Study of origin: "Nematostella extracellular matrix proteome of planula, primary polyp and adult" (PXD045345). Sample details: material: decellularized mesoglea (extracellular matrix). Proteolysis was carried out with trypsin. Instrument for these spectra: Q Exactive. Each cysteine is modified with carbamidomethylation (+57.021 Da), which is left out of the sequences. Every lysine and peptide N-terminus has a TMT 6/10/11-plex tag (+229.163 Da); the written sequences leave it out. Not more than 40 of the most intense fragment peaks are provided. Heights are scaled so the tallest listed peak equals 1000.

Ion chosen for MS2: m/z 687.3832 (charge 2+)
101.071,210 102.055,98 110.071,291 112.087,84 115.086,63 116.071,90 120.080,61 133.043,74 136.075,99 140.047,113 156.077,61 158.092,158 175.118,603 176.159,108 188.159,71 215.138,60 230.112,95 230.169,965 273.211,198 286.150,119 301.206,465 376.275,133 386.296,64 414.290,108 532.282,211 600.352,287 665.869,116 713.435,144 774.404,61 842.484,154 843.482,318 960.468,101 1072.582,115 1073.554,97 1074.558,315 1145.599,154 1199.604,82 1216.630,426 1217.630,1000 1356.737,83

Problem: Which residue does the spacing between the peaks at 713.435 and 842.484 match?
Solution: The gap amounts to 129.049; the matching residue is glutamate (E) at residue mass 129.043.

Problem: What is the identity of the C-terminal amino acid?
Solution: Arginine, i.e. R.

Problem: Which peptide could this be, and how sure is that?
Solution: ALGELETQQR 99%

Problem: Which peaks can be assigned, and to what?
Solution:
imm Q	101.071
imm E	102.055
imm R-NH3	112.087
y_1-NH3	158.092
y_1	175.118
cleaved tag	230.169
a_1	273.211
y_2-NH3	286.150
b_1	301.206
a_2	386.296
b_2	414.290
y_4	532.282
b_4	600.352
b_5	713.435
y_6	774.404
b_6	842.484
y_8	960.468
y_9	1073.554